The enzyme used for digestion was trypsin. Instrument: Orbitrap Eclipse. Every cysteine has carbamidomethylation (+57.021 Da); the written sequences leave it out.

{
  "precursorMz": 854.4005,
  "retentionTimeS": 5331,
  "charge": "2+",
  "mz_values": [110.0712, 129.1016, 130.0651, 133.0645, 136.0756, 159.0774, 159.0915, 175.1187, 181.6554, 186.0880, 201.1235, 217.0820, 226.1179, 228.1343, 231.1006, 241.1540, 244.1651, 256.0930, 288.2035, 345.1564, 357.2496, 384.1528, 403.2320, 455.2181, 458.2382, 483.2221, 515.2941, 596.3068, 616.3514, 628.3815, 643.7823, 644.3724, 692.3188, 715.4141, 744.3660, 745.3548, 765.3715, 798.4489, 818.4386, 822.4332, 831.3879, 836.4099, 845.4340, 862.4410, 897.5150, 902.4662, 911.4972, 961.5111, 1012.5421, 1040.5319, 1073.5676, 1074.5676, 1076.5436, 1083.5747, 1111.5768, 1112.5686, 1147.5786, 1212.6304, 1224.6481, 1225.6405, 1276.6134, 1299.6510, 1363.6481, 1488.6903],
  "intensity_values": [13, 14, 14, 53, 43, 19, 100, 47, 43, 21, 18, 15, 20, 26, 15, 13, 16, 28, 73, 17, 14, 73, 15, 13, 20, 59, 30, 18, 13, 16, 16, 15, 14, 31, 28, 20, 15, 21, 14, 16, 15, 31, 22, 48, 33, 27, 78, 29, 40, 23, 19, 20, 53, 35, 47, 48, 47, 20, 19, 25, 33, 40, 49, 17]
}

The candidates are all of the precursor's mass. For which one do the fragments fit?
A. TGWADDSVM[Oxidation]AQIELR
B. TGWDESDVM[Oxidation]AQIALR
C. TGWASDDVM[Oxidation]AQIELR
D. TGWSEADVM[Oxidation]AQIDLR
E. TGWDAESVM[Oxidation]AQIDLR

D fits best.

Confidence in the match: 0.99
Matched peaks: 159.0774 b2 | 159.0915 immonium W | 175.1187 y1 | 288.2035 y2 | 345.1564 b3 | 403.2320 y3 | 644.3724 y5 | 715.4141 y6 | 798.4489 y7-64 | 845.4340 y7-17 | 862.4410 y7 | 897.5150 y8-64 | 961.5111 y8 | 1012.5421 y9-64 | 1076.5436 y9 | 1083.5747 y10-64 | 1147.5786 y10 | 1212.6304 y11-64 | 1276.6134 y11 | 1299.6510 y12-64 | 1363.6481 y12